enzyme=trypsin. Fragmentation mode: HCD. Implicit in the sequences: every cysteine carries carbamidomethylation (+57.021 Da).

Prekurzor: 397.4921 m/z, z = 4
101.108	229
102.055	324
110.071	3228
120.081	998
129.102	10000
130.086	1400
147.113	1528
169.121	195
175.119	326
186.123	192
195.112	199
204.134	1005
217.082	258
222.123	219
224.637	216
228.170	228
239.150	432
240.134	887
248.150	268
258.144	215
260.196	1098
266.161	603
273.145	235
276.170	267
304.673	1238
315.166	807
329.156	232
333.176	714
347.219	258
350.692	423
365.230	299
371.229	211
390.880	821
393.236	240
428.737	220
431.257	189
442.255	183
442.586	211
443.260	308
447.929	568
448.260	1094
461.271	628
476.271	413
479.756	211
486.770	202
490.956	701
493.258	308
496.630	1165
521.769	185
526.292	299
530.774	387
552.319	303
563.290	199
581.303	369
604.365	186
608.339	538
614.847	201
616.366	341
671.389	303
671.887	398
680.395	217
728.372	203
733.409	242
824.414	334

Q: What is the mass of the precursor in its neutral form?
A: The expression (m/z − 1.00728) × 4 evaluates to 1585.939 Da.

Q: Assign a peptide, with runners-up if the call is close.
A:
* VKQKLEKEKSELK: firm, 99%

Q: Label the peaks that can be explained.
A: 147.113 y1; 260.196 y2; 476.271 y4; 604.365 y5; 733.409 y6; 431.257 y7++; 552.319 y9++; 616.366 y10++; 680.395 y11++; 496.630 y12+++; 228.170 b2; 371.229 b9+++; 443.260 b11+++; 129.102 y1-H2O; 130.086 y1-NH3; 486.770 y8-H2O++; 671.389 y11-H2O++; 671.887 y11-NH3++; 393.236 p-NH3++++; 101.108 imm K; 102.055 imm E

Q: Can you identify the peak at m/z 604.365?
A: The m/z 604.365 peak is y5, meaning the last 5 residues (KSELK), charge 1+.

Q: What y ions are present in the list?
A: y1, y2, y4, y5, y6, y7, y9, y10, y11 and y12.

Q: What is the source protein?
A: Myosin-4 (MYH4, Q9Y623), residues 1217 to 1229; the same sequence is also encoded elsewhere (other genes: 2).

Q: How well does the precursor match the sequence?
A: The theoretical value, m/z 397.4924, yields a relative error of -0.6 ppm.